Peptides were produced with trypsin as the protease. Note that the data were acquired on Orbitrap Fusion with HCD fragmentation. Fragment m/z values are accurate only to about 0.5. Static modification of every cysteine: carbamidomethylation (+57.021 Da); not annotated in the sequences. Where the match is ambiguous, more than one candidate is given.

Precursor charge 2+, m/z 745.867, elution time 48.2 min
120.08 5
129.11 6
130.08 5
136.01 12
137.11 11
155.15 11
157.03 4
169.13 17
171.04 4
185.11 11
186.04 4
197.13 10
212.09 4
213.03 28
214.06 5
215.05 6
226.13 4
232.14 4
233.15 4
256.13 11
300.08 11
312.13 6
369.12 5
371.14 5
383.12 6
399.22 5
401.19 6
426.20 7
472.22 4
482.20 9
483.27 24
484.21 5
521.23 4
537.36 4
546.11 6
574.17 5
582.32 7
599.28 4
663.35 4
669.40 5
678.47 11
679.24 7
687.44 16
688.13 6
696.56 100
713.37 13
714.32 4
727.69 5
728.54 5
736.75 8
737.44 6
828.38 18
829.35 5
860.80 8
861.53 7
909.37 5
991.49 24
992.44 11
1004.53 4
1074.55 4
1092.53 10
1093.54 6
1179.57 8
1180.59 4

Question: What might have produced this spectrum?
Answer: VPDSTYDMVGGLTK(+8.01) [confident]

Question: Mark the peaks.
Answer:
136.01 immonium Y
155.15 y1+
169.13 a2+
197.13 b2+
256.13 y2+
312.13 b3+
369.12 y3+
371.14 a4+
399.22 b4+
426.20 y4+
472.22 a5+
482.20 b5-H2O+
483.27 y5+
484.21 y5+ iso1
582.32 y6+
663.35 b6+
687.44 y13-H2O++
696.56 y13++
713.37 y7+
714.32 y7+ iso1
736.75 precursor-H2O++
828.38 y8+
829.35 y8+ iso1
909.37 b8+
991.49 y9+
992.44 y9+ iso1
1074.55 y10-H2O+
1092.53 y10+
1093.54 y10+ iso1
1179.57 y11+
1180.59 y11+ iso1

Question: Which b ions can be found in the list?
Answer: b2, b3, b4, b6 and b8.